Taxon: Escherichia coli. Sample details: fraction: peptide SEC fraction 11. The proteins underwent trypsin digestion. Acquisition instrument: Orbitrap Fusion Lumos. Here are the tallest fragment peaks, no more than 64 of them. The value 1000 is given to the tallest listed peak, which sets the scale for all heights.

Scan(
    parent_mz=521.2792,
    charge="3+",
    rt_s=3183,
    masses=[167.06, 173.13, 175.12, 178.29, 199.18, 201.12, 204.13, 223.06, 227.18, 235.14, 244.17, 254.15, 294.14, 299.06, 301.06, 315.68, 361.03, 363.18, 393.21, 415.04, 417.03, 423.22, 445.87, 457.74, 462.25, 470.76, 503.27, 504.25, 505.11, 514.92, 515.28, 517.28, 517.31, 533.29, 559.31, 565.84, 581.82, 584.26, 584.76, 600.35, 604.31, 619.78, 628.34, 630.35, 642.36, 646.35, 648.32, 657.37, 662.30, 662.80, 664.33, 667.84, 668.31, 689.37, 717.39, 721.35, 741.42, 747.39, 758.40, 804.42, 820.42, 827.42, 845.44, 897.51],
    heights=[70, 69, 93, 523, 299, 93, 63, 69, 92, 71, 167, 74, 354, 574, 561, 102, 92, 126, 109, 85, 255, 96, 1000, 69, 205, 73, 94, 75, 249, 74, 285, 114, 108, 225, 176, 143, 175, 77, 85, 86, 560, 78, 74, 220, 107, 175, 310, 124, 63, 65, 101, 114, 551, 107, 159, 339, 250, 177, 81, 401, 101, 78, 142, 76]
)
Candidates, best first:
- KTSELAQSLSSWPK (0.99)
PTMs: none
Mass error: +0.6 ppm
Backbone bonds with an ion: 7 of 13
Protein: Hydrogenase-1 large chain (hyaB, P0ACD8)
Protein's organism: Escherichia coli
Observed mass: 1560.816 Da
Order taken from the database: K1-L5, S11-W12, P13-K14
Identified fragments: [(244.17, "y2"), (517.28, "y4"), (604.31, "y5"), (717.39, "y6"), (804.42, "y7"), (559.31, "b5"), (630.35, "b6"), (315.68, "b6^2"), (758.40, "b7"), (845.44, "b8"), (423.22, "b8^2"), (294.14, "y5-NH3^2"), (457.74, "y8-H2O^2"), (827.42, "b8-H2O"), (470.76, "b9-H2O^2"), (515.28, "p-H2O^3")]
Probably co-isolated: SKQQIGVVGMAVMGR (3+), giving y1 175.12, y3 363.18, y4 462.25, y5 533.29, b6 642.36, y6 664.33, y7 721.35, b7 741.42, y8 820.42, b9 897.51